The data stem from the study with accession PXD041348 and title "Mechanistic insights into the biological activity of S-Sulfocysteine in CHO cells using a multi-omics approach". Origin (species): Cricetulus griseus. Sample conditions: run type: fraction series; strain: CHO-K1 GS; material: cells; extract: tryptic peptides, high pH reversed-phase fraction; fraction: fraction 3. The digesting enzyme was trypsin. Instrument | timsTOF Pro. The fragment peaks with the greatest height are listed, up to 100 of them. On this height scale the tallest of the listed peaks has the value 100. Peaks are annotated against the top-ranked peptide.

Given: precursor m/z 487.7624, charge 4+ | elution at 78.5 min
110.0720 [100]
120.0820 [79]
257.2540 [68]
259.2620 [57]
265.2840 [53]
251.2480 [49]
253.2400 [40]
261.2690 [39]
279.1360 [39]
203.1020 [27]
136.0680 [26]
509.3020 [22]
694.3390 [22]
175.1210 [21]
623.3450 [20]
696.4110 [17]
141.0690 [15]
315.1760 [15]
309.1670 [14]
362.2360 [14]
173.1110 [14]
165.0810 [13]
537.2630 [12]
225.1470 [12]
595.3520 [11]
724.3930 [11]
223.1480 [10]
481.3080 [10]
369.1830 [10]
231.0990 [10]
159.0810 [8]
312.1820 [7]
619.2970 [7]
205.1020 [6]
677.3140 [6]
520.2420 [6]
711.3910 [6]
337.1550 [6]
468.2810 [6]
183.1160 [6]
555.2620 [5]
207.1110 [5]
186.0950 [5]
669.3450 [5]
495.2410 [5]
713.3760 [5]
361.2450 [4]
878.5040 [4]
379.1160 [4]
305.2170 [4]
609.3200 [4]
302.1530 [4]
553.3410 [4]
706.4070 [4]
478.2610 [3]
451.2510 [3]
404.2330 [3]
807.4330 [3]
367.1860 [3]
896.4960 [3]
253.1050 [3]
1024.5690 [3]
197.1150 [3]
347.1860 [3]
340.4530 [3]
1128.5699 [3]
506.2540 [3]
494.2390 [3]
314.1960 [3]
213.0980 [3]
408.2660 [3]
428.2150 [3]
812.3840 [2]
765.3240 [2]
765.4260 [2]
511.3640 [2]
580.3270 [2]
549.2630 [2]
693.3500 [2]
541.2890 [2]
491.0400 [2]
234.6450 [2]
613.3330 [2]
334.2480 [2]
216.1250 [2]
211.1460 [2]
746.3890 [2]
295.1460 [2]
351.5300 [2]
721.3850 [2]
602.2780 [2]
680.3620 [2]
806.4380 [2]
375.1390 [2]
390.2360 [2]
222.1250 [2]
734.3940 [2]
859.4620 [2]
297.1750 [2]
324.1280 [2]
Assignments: 175.1210: y1 +R, 468.2810: y3 +HR, 234.6450: y3^2+, 362.2360: b1 +[TMTpro]-G, 509.3020: b2 +F, 623.3450: b3 +N, 724.3930: b4 +T, 314.1960: y2-NH3, 451.2510: y3-NH3, 693.3500: y6-H2O, 694.3390: y6-NH3, 347.1860: y6-H2O^2+, 807.4330: y7-NH3, 806.4380: b5-NH3, 481.3080: a2, 595.3520: a3, 324.1280: internal-ADH, 110.0720: immonium H, 120.0820: immonium F, 305.2170: whole tag
Putative peptide: [TMTpro]-GFNTVTEAIGADHRR, 90%
Modifications: a TMTpro tag on the N-terminus
Chemical formula: C77[13C]7H135N25[15N]2O26
Precursor error: -2.2 ppm
Matched intensity: 31%
Bond coverage: 6 of 14
Protein match: Dihydroorotate dehydrogenase (quinone), mitochondrial (Dhodh, G3HAH3)
Taxon: Cricetulus griseus
Measured neutral mass: 1947.020 Da
Stretches of unproven order: V5-D12, H13-R14